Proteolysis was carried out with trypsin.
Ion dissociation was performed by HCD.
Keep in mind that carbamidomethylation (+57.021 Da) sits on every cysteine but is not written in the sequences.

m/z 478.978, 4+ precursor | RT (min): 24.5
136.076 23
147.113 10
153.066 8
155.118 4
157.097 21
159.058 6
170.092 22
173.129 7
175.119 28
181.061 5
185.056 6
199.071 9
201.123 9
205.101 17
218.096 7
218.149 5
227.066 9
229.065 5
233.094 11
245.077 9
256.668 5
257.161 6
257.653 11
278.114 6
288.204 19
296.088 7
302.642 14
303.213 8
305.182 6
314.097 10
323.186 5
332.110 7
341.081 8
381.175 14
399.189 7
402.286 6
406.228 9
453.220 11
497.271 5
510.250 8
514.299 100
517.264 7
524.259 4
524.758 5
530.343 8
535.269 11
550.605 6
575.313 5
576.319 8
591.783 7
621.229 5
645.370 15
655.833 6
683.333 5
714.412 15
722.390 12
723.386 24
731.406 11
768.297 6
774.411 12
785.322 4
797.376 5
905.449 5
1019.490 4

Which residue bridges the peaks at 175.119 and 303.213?
The step is 128.094; lysine (K) has residue mass 128.095 and matches it.

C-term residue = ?
R, arginine.

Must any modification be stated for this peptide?
No modifications to list.

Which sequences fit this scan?
NMEDIKYNMEDQVKR
Posterior probability: 0.99

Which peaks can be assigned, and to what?
136.076  immonium Y
175.119  y1
218.096  a2
229.065  b2-NH3
257.161  y4-NH3++
303.213  y2
323.186  y5++
402.286  y3
510.250  y8++
530.343  y4
591.783  y9++
645.370  y5
655.833  y10++
774.411  y6
905.449  y7
1019.490  y8

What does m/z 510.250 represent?
For m/z 510.250, the assignment is y8++: the last 8 residues (NMEDQVKR), charge 2+.

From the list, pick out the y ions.
y1, y2, y3, y4, y5, y6, y7, y8, y9 and y10.